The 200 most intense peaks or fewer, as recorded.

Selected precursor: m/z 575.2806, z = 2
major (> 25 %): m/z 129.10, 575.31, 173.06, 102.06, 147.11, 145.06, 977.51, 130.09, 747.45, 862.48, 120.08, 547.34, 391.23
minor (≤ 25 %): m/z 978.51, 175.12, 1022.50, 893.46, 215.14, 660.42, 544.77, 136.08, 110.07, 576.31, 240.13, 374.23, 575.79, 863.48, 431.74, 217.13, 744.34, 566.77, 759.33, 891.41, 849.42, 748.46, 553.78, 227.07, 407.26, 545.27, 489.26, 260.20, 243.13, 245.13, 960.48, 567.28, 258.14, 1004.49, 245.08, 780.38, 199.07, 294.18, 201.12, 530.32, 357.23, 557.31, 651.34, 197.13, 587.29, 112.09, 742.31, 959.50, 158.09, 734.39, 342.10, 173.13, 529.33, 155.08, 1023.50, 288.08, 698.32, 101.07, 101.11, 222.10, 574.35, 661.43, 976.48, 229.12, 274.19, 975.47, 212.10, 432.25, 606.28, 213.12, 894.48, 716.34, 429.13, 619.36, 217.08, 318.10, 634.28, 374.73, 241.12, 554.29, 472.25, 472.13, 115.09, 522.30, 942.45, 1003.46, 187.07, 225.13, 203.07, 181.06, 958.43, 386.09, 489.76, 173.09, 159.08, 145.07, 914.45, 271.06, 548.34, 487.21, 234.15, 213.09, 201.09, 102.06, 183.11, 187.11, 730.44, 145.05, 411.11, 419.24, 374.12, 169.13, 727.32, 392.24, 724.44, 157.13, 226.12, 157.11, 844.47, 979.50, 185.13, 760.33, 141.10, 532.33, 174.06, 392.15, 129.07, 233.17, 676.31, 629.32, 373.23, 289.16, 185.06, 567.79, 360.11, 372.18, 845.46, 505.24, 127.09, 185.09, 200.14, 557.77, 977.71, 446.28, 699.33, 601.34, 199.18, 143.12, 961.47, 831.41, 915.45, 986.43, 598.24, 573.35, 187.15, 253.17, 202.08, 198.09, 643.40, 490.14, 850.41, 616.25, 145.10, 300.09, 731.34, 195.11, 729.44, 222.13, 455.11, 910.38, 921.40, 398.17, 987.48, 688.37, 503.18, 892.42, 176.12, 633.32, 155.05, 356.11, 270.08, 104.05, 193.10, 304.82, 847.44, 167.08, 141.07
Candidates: {"(carb)-EDDSIRPFK": "99%"}
Mass error: +0.4 ppm
Bonds covered: 8 of 8
Observed mass: 1148.547 Da
Ion assignments: 101.11 Imm-K, 102.06 Imm-E, 112.09 Imm-R-NH3, 120.08 Imm-F, 129.10 y1-H2O, 130.09 y1-NH3, 145.06 a1, 147.11 y1, 173.06 b1, 173.13 SI-CO internal, 174.06 b1+i, 183.11 SI-H2O internal, 185.06 DS-H2O internal, 201.12 SI internal, 203.07 DS internal, 217.13 PF-CO internal, 245.13 PF internal, 270.08 b2-H2O, 288.08 b2, 294.18 y2, 300.09 DDS-H2O internal, 318.10 DDS internal, 357.23 SIR internal, 374.23 y6(2+), 374.73 y6(2+)+i, 391.23 y3, 392.24 y3+i, 431.74 y7(2+), 432.25 y7(2+)+i, 472.13 b4-H2O, 472.25 DSIR internal, 489.26 y8(2+), 489.76 y8(2+)+i, 490.14 b4, 547.34 y4, 566.77 precursor-NH3(2+), 643.40 y5-NH3, 660.42 y5, 661.43 y5+i, 729.44 y6-H2O, 730.44 y6-NH3, 731.34 a6, 742.31 b6-NH3, 747.45 y6, 748.46 y6+i, 759.33 b6, 760.33 b6+i, 844.47 y7-H2O, 845.46 y7-NH3, 862.48 y7, 863.48 y7+i, 959.50 y8-H2O, 960.48 y8-NH3, 961.47 y8-NH3+i, 977.51 y8, 978.51 y8+i, 979.50 y8+2i, 986.43 b8-NH3, 1003.46 b8

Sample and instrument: Derived from Homo sapiens. Conditions of this sample: material: liver tissue; method: LC-MS/MS, Q Exactive HF. Digestion: trypsin. The peptide ions were fragmented by HCD.